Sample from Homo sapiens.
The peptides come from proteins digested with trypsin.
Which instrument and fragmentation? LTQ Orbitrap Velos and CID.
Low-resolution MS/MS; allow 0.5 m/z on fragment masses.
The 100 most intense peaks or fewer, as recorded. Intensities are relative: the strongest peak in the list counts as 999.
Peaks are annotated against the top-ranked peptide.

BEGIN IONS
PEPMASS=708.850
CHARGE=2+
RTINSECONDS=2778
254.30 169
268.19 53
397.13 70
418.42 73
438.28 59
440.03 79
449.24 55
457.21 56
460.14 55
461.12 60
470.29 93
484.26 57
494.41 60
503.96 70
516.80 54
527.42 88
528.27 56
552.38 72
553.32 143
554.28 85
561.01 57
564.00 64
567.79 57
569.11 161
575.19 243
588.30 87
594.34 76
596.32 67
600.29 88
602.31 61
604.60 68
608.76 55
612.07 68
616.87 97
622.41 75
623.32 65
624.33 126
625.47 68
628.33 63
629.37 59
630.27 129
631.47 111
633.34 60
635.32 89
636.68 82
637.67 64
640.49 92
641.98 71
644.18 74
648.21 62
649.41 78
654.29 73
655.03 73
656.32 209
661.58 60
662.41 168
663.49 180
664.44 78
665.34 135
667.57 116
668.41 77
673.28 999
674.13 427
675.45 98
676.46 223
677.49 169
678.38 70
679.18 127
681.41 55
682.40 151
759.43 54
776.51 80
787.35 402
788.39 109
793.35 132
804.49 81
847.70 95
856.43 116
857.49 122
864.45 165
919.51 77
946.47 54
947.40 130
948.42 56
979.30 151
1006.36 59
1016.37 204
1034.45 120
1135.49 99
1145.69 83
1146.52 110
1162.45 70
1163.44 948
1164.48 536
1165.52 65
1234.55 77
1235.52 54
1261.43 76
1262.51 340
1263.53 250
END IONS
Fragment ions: b10 (1163.44), b10 13C (1164.48), b7 (787.35), b11 (1262.51), b11 13C (1263.53), b9-H2O (1016.37), y2 (254.30), y7 (864.45), y8 (979.30), b5 (553.32), y11²⁺ (665.34), y6 (793.35), b8 (947.40), y5 (630.27), b6 (624.33), b9 (1034.45), b10-NH3 (1146.52), b7 13C (788.39), a10 (1135.49), y4 (470.29), a11 (1234.55), y6²⁺ (397.13), b6 13C (625.47), a6 (596.32), b4 (438.28), b8 13C (948.42)
Sequences that fit:
- SALR(+10)DAYC(cam)SEVK(+8), 0.99
Elemental formula: C46[13C]12H95N11[15N]6O21S
Matched intensity: 39%
Backbone bonds with an ion: 9 of 11
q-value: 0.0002
From protein: Microtubule-associated protein 1B (MAP1B, P46821)
Position in protein: 1221-1232
Precursor neutral mass: 1415.685 Da
Residues the ladder does not order: A2-R4